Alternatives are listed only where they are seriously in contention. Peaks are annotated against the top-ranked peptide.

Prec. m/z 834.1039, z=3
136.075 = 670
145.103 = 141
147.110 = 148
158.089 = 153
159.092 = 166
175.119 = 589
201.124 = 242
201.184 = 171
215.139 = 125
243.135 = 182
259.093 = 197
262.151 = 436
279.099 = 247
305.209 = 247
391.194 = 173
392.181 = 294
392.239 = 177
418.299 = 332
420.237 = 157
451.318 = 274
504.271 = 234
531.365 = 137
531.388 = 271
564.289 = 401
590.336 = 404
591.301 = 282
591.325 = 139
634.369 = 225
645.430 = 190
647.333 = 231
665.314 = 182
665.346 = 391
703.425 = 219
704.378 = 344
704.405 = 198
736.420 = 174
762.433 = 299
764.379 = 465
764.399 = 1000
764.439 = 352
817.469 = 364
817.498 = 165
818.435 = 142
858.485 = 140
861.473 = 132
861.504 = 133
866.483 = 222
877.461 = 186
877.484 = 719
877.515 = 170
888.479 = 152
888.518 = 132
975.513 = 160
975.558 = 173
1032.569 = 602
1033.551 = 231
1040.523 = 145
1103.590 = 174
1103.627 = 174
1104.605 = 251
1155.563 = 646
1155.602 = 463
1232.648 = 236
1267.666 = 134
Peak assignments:
175.119	y(1) +R
262.151	y(2) +S
391.194	y(3) +E
504.271	y(4) +L
591.301	y(5) +S
704.405	y(6) +L
817.469	y(7) +L
888.518	y(8) +A
975.558	y(9) +S
1032.569	y(10) +G
1103.590	y(11) +A
1232.648	y(12) +E
392.239	b(1) +[+304.2054]-S
564.289	b(3) +GD
665.346	b(4) +T
764.399	b(5) +V
877.484	b(6) +L
1155.602	b(8) +YD
158.089	y(1)-NH3
647.333	b(4)-H2O
201.124	int. TV
215.139	int. LE-CO
243.135	int. LE
279.099	int. YD
392.181	int. LYD
136.075	imm Y
Proposed sequence: [+304.2054]-SGDTVLYDLEAGSALLSLESR
Confidence: 99%
Not ruled out: n/a
Monoisotopic mass: 2499.3011 Da | Error: -4.5 ppm | Protein match: Striatin 4 (STRN4, A0ABI8AGN9) | Position in protein: 761-781 | Species: Felis catus | Precursor neutral mass: 2499.290 Da | Residues whose order the peaks leave open: G2-D3, Y7-D8

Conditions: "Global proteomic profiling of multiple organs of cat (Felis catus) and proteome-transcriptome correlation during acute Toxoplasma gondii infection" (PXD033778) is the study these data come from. The sample is from Felis catus. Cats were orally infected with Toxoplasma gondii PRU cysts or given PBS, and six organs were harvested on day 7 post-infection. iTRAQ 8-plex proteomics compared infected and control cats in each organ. Experimental condition: time: 7 days post-infection. For digestion, trypsin was used. Measured on TripleTOF 5600.